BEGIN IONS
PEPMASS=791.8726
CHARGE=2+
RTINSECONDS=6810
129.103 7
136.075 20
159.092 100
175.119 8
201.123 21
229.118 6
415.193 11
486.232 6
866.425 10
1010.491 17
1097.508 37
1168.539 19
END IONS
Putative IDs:
  DIWASGSANEEYLK | probable
Calculated monoisotopic mass: 1581.7311 Da
Mass error: -0.3 ppm
Backbone bonds with an ion: 5 of 13
Residues the ladder does not order: D1-I2, G6-S7, A8-K14
Ion assignments:
- y7, 866.425
- y9, 1010.491
- y10, 1097.508
- y11, 1168.539
- b2, 229.118
- b3, 415.193
- b4, 486.232
- y1-H2O, 129.103
- a2, 201.123
- Y immonium, 136.075
- W immonium, 159.092

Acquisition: Enzyme: trypsin. These spectra were measured on Q Exactive.